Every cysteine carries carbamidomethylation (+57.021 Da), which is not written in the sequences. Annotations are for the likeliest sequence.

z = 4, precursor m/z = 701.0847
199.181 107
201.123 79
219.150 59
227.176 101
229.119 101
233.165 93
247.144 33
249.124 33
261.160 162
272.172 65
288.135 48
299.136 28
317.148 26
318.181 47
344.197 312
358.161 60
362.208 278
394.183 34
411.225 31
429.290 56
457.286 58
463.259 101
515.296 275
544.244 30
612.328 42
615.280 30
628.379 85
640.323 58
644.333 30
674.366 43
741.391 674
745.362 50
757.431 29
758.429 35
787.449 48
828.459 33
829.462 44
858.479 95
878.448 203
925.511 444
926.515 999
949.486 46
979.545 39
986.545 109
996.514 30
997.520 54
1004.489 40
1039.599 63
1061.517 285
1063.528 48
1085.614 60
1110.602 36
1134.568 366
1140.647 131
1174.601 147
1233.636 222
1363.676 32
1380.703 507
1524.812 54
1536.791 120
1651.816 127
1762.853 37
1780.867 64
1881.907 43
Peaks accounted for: 515.30 y5 | 644.33 y6 +E | 741.39 y7 +P | 878.45 y8 +H | 949.49 y9 +A | 1063.53 y10 +N | 1134.57 y11 +A | 1233.64 y12 +V | 1380.70 y13 +F | 1536.79 y15 +GV | 1651.82 y16 +D | 1780.87 y17 +E | 1881.91 y18 +T | 229.12 b2 +VE | 358.16 b3 +E | 544.24 b4 +W | 615.28 b5 +A | 1363.68 y13-NH3 | 1762.85 y17-H2O | 201.12 a2 | 318.18 FVA internal | 394.18 ANAH internal
Best candidate: VEEWAGTFTEDGVFVANAHPEPSVGR, confident, 99%
Chemical formula: C125H181N33O41; Calculated monoisotopic mass: 2800.3093 Da; Explained intensity: 41%; Cleavages seen: 17 of 25; Protein: SnoaL-like domain-containing protein (SRIMR7_02430, A0ABY3YUI3); Residues: 36-61

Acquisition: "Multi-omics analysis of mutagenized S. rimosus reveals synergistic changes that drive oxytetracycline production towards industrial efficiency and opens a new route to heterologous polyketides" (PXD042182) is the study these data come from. Organism(s): Streptomyces rimosus subsp. rimosus. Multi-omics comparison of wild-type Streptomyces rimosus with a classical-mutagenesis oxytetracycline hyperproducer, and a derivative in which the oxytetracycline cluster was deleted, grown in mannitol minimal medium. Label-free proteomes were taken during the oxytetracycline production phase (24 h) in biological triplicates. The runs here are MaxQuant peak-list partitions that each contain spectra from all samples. Sample details: material: cells. The peptides come from proteins digested with trypsin. The experiment used Q Exactive HF as its mass spectrometer. Where isotope peaks gave a fragment's charge, it was converted to its singly charged m/z.